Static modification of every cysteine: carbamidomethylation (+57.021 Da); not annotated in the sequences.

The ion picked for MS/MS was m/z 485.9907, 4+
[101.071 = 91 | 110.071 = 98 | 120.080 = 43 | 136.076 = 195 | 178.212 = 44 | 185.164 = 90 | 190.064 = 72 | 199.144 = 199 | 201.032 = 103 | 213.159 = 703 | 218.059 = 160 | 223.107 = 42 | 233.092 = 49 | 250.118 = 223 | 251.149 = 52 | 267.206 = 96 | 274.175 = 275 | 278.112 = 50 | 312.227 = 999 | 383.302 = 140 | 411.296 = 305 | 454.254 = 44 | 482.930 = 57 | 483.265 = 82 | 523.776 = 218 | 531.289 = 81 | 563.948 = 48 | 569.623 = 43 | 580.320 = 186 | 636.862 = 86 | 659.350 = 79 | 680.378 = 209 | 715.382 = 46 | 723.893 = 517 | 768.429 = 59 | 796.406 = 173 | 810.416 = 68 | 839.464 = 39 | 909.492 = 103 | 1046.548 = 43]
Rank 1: GCNYSSLLHIHQNIER, probability 0.99
Chemical formula: C82H129N27O26S
Precursor mass error: +0.7 ppm
Cleavages seen: 10 of 15
Order not shown by the fragments: G1-C2, N3-Y4, N13-R16
Peak labels:
* 531.289 = y4
* 659.350 = y5
* 796.406 = y6
* 909.492 = y7
* 1046.548 = y8
* 523.776 = y8++
* 580.320 = y9++
* 636.862 = y10++
* 680.378 = y11++
* 723.893 = y12++
* 482.930 = y12+++
* 218.059 = b2
* 715.382 = y12-NH3++
* 190.064 = a2
* 101.071 = immonium Q
* 110.071 = immonium H
* 136.076 = immonium Y
* 483.265 = y12+++ M+1

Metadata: Experimental condition: run type: standard; material: synthetic tryptic peptide pool. Mass spectrometer Orbitrap Fusion ETD, fragmentation HCD. The sample consists of synthetic peptides.